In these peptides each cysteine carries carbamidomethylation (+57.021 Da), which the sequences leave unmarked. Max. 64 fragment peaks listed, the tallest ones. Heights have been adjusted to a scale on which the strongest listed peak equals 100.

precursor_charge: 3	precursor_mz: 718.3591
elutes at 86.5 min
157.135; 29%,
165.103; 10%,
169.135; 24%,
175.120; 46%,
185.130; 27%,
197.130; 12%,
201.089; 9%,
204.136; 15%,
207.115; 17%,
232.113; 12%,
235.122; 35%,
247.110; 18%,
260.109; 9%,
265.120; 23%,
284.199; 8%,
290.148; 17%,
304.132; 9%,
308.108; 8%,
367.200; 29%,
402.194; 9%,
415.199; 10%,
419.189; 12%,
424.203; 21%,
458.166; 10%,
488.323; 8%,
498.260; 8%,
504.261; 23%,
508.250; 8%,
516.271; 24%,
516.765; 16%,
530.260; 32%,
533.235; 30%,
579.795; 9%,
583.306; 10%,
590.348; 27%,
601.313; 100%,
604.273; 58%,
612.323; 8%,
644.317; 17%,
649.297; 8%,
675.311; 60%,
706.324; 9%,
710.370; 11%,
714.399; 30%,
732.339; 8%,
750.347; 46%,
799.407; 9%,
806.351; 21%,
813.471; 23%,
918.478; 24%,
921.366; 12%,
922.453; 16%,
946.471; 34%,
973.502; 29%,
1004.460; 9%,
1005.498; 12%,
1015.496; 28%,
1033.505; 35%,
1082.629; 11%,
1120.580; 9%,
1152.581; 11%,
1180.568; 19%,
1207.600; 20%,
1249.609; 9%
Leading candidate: FTDRETPVSFCVLPHYGK
Posterior probability: 99%
Formula: C98H145N25O28S
Error: +6.6 ppm
Explained intensity: 41%
Bond coverage: 12 of 17
Precursor neutral mass: 2152.055 Da
Ion assignments:
157.135; 29% "?",
165.103; 10% "?",
169.135; 24% "?",
175.120; 46% "?",
185.130; 27% "?",
197.130; 12% "?",
201.089; 9% "?",
204.136; 15% "y2",
207.115; 17% "?",
232.113; 12% "?",
235.122; 35% "?",
247.110; 18% "?",
260.109; 9% "?",
265.120; 23% "?",
284.199; 8% "?",
290.148; 17% "?",
304.132; 9% "?",
308.108; 8% "?",
367.200; 29% "y3",
402.194; 9% "?",
415.199; 10% "b7-H2O^2+",
419.189; 12% "?",
424.203; 21% "b7^2+",
458.166; 10% "?",
488.323; 8% "?",
498.260; 8% "?",
504.261; 23% "y4",
508.250; 8% "b9-H2O^2+",
516.271; 24% "?",
516.765; 16% "?",
530.260; 32% "?",
533.235; 30% "?",
579.795; 9% "?",
583.306; 10% "?",
590.348; 27% "?",
601.313; 100% "y5",
604.273; 58% "?",
612.323; 8% "?",
644.317; 17% "?",
649.297; 8% "b5",
675.311; 60% "?",
706.324; 9% "?",
710.370; 11% "?",
714.399; 30% "y6",
732.339; 8% "b6-H2O",
750.347; 46% "b6",
799.407; 9% "?",
806.351; 21% "?",
813.471; 23% "y7",
918.478; 24% "a8",
921.366; 12% "?",
922.453; 16% "?",
946.471; 34% "b8",
973.502; 29% "y8",
1004.460; 9% "?",
1005.498; 12% "?",
1015.496; 28% "b9-H2O",
1033.505; 35% "b9",
1082.629; 11% "?",
1120.580; 9% "y9",
1152.581; 11% "a10",
1180.568; 19% "b10",
1207.600; 20% "y10",
1249.609; 9% "?"

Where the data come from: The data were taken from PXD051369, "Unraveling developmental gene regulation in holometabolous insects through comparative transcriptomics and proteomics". organism=Bombyx mori. The digest was prepared with trypsin. The mass spectrometer used was Orbitrap Exploris 480, with HCD as the fragmentation method.